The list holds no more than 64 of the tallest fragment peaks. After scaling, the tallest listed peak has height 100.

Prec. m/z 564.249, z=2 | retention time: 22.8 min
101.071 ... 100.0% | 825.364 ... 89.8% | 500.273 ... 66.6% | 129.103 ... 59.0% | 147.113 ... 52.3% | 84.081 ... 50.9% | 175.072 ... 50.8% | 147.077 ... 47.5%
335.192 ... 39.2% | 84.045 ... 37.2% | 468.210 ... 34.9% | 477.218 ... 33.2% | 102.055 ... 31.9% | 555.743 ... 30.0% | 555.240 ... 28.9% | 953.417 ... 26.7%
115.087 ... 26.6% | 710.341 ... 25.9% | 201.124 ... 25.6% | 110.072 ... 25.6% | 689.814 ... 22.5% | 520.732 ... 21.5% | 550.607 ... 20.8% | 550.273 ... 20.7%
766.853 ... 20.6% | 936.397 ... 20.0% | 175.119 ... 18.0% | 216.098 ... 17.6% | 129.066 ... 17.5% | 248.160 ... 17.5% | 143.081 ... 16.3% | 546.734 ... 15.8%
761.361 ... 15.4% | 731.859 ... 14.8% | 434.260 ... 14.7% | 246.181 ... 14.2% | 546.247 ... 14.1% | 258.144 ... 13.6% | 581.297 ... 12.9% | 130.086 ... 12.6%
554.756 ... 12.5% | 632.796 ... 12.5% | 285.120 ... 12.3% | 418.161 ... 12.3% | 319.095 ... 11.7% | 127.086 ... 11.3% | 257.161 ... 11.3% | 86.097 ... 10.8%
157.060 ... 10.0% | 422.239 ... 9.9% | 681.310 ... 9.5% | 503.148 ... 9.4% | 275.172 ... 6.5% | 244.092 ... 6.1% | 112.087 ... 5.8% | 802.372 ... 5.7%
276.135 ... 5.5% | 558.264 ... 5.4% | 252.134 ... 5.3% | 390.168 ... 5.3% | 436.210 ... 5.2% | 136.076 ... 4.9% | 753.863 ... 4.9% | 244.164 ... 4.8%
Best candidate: SSQDEM[+15.9949]VSTK (high)
Modifications: oxidation on M6
Theoretical neutral mass: 1126.4812 Da
Matched intensity: 63%
Source protein: E3 ubiquitin-protein ligase Praja-2 (PJA2, O43164)
Order not fixed by the main ion series: none
What each peak is:
immonium Q: 101.071
y7: 825.364
y1-H2O: 129.103
y1: 147.113
immonium K-NH3: 84.081
b2: 175.072
a2: 147.077
y3: 335.192
immonium E-H2O: 84.045
y8-H2O++: 468.210
y8++: 477.218
immonium E: 102.055
p-H2O++ isotope: 555.743
p-H2O++: 555.240
y8: 953.417
y6: 710.341
y9++: 520.732
y8-NH3: 936.397
internal SQ: 216.098
y2: 248.160
y4: 434.260
y5: 581.297
y1-NH3: 130.086
b3-H2O: 285.120
b4: 418.161
b2-H2O: 157.060
internal QD: 244.092

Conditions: The sample material stems from Homo sapiens. Experimental condition: material: glioblastoma cell line cells. Fragmentation method: HCD.